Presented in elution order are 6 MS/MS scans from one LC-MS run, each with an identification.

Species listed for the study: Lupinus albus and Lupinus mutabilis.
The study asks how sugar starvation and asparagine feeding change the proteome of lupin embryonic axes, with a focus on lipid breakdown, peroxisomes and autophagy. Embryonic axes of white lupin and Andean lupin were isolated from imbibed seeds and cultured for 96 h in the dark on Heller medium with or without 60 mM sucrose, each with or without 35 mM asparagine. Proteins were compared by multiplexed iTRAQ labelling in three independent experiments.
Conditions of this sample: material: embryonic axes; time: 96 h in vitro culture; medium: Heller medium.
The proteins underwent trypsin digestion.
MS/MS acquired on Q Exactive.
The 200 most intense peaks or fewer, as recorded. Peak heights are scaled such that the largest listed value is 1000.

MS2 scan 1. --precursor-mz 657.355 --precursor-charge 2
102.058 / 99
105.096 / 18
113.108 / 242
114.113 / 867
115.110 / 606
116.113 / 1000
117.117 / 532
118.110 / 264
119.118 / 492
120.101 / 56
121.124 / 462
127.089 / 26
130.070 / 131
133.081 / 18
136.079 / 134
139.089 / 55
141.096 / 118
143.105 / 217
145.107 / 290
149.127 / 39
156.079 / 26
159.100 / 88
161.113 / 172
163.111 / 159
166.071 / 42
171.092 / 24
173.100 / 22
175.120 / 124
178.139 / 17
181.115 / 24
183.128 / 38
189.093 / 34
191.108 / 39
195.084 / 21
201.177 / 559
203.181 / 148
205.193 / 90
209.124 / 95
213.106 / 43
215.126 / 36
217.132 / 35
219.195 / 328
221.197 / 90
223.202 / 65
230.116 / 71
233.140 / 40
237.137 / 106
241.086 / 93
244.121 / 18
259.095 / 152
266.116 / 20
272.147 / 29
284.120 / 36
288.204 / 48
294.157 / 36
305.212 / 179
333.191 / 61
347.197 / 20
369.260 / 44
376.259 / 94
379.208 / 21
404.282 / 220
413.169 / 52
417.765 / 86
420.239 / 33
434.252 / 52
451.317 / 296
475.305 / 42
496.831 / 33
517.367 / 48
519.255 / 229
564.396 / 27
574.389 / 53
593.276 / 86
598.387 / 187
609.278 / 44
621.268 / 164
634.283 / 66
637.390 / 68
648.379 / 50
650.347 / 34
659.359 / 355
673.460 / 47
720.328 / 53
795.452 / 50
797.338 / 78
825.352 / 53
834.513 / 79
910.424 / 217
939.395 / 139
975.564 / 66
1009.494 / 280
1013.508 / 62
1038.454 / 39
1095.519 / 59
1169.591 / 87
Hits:
1) [+304.2054]-VLYDGETGR, 90%
Measured neutral mass: 1312.695 Da
Annotated peaks: 113.11 reporter; 114.11 reporter; 115.11 reporter; 116.11 reporter; 117.12 reporter; 118.11 reporter; 119.12 reporter; 136.08 imm. Y; 175.12 y1; 305.21 whole tag; 333.19 y3; 404.28 b1; 517.37 b2; 519.26 y5; 634.28 y6; 795.45 b4; 797.34 y7; 910.42 y8

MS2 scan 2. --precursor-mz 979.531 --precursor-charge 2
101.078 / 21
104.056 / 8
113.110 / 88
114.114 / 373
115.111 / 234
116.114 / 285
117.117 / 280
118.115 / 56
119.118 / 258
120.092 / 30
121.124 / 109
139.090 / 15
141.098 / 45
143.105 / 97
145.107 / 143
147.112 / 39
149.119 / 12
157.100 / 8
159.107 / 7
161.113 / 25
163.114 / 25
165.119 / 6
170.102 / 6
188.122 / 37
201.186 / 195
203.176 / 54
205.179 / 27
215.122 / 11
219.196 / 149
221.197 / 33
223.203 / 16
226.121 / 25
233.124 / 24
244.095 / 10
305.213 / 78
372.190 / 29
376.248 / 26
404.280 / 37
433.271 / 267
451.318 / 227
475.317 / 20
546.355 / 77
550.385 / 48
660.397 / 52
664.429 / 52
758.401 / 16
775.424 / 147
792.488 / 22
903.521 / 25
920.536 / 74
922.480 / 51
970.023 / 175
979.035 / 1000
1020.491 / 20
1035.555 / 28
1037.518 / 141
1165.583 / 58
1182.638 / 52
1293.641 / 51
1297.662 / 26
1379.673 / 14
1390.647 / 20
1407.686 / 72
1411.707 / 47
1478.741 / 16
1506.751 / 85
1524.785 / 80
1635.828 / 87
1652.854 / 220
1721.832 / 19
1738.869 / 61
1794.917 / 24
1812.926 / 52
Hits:
1) [+304.2054]-QLDDFDQQNVK[+304.2054], 90%
Measured neutral mass: 1957.047 Da
Annotated peaks: 113.11 reporter; 114.11 reporter; 115.11 reporter; 116.11 reporter; 117.12 reporter; 118.12 reporter; 119.12 reporter; 305.21 whole tag; 433.27 b1; 451.32 y1; 546.36 b2; 550.39 y2; 664.43 y3; 758.40 b4-H2O; 792.49 y4; 903.52 y5-NH3; 920.54 y5; 1020.49 b6-H2O; 1182.64 y7; 1297.66 y8; 1390.65 b9-H2O

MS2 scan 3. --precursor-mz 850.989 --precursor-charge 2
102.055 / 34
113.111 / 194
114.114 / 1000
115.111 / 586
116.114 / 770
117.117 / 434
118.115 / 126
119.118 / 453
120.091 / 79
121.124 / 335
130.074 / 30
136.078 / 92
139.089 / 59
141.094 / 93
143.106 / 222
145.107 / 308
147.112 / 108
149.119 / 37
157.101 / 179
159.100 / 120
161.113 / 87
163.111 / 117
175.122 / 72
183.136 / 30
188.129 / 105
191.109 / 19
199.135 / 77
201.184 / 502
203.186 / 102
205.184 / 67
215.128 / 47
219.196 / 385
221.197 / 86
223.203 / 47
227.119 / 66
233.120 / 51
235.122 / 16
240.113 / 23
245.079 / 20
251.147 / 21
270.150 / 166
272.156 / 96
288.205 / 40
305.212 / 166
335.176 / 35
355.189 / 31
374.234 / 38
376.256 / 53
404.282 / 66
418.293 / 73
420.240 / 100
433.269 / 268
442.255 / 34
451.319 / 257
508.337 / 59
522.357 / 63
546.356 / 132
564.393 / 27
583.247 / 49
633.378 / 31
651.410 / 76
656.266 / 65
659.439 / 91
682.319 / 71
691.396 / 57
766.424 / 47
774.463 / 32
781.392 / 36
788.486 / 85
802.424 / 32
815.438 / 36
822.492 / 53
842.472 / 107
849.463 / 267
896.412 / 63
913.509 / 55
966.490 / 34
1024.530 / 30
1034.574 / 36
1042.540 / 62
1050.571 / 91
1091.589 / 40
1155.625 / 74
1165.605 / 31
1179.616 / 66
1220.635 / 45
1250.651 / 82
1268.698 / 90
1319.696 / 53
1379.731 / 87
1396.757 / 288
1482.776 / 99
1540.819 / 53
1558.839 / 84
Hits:
1) [+304.2054]-QLLEFDEAK[+304.2054], 99%
Measured neutral mass: 1699.963 Da
Annotated peaks: 102.06 imm. E; 113.11 reporter; 114.11 reporter; 115.11 reporter; 116.11 reporter; 117.12 reporter; 118.12 reporter; 119.12 reporter; 305.21 whole tag; 433.27 b1; 451.32 y1; 522.36 y2; 546.36 b2; 633.38 y3-H2O; 651.41 y3; 659.44 b3; 766.42 y4; 788.49 b4; 842.47 precursor-NH3++; 913.51 y5; 1024.53 y6-H2O; 1042.54 y6; 1050.57 b6; 1155.63 y7; 1179.62 b7; 1250.65 b8; 1268.70 y8

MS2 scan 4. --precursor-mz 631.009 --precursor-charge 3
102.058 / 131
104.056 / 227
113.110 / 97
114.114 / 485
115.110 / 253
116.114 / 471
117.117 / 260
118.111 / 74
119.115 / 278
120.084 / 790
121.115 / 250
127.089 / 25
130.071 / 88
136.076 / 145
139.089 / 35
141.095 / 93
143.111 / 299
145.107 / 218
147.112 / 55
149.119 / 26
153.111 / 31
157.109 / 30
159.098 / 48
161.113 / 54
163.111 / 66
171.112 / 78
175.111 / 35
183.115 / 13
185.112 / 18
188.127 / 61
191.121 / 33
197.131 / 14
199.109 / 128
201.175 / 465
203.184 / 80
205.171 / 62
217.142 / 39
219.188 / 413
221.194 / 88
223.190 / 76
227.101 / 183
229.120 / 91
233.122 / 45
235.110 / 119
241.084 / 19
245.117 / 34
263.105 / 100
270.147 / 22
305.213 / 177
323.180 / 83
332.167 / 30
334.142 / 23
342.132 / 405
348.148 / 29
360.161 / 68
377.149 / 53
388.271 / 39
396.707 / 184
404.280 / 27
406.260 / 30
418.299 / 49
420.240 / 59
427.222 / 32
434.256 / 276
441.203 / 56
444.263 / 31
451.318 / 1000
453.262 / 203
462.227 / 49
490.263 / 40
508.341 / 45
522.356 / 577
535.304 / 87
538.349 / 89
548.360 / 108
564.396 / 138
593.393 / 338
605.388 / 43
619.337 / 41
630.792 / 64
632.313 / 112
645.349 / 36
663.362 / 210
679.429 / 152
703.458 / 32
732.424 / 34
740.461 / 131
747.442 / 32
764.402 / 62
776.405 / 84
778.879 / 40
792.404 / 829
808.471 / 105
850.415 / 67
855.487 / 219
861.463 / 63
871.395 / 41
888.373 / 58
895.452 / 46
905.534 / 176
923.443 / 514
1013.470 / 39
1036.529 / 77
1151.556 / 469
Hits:
1) [+304.2054]-ETQEMIDFAAK[+304.2054], 90%
2) [+304.2054]-ETQEMLDFAAK[+304.2054], 10%
Measured neutral mass: 1890.005 Da
Annotated peaks (first sequence): 113.11 reporter; 114.11 reporter; 115.11 reporter; 116.11 reporter; 117.12 reporter; 118.11 reporter; 119.12 reporter; 121.12 reporter; 229.12 internal ID; 263.11 internal DF; 305.21 whole tag; 334.14 internal DFA; 360.16 internal MID; 406.26 a1; 434.26 b1; 451.32 y1; 522.36 y2; 535.30 b2; 593.39 y3; 645.35 b3-H2O; 663.36 b3; 740.46 y4; 792.40 b4; 855.49 y5; 895.45 a5; 923.44 b5; 1036.53 b6; 1151.56 b7

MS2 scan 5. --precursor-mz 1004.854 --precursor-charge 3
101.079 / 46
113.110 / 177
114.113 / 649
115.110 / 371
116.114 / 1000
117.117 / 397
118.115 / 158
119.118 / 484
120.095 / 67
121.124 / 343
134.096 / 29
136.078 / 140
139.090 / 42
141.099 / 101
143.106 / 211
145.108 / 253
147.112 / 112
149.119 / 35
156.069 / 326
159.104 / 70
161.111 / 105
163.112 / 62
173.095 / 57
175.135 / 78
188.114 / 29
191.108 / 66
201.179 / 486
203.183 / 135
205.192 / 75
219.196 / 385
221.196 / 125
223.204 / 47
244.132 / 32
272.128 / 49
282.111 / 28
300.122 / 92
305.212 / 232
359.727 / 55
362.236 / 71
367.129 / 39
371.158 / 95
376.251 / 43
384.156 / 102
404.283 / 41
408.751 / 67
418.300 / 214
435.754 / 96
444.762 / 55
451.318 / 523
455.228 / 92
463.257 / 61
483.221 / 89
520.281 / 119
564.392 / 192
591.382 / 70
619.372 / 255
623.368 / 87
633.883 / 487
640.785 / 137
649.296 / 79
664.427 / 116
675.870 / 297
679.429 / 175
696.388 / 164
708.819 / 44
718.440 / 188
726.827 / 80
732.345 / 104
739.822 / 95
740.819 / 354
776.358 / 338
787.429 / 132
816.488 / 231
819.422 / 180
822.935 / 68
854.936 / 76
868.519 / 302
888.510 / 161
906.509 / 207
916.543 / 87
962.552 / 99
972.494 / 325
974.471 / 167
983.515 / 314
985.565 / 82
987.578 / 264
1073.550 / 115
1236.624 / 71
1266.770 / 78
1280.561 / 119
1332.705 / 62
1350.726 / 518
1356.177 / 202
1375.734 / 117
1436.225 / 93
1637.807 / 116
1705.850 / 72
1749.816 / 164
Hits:
1) [+304.2054]-GTGVVTSVPSDAPDDYM[+15.9949]ALHDLK[+304.2054], 90%
Measured neutral mass: 3011.540 Da
Annotated peaks: 113.11 reporter; 114.11 reporter; 115.11 reporter; 116.11 reporter; 117.12 reporter; 118.12 reporter; 119.12 reporter; 136.08 imm. Y; 305.21 whole tag; 362.24 b1; 371.16 internal PSDA; 408.75 y4++; 451.32 y1; 564.39 y2; 619.37 b4; 679.43 y3; 718.44 b5; 816.49 y4; 819.42 y11++; 822.94 y12-CH4SO++; 854.94 y12++; 888.51 b7-H2O; 906.51 b7; 983.52 precursor-CH4SO+++; 987.58 b8-H2O; 1375.73 b12; 1637.81 y11

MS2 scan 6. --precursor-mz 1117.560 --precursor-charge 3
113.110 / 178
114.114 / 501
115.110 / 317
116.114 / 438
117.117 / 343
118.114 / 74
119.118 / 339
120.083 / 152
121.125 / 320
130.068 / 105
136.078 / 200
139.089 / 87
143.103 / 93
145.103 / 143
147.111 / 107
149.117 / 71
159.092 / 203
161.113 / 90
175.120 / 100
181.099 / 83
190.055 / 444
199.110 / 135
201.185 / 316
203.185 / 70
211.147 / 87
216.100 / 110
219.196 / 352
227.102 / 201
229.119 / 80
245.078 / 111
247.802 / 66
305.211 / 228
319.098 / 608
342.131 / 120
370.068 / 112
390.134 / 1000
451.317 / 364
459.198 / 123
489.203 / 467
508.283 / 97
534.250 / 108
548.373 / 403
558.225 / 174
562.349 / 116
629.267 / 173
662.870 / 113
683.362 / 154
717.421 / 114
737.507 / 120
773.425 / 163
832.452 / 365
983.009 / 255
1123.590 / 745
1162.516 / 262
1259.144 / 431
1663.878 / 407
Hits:
1) [+42.0106]-M[+15.9949]EAVSAWGNTPLASVDPEIHDLIEHEK[+304.2054], 90%
Measured neutral mass: 3349.658 Da
Annotated peaks: 113.11 reporter; 114.11 reporter; 115.11 reporter; 116.11 reporter; 117.12 reporter; 118.11 reporter; 119.12 reporter; 159.09 imm. W; 181.10 internal TP-H2O; 190.06 b1; 199.11 internal TP; 216.10 internal NT; 227.10 internal PE; 229.12 internal DL; 305.21 whole tag; 319.10 b2; 342.13 internal DPE; 390.13 b3; 451.32 y1; 459.20 internal WGNT; 489.20 b4; 558.23 b5-H2O; 562.35 y2-H2O; 629.27 b6-H2O; 662.87 y8++; 717.42 y3; 832.45 y11++; 983.01 y14++; 1123.59 y17++; 1663.88 y11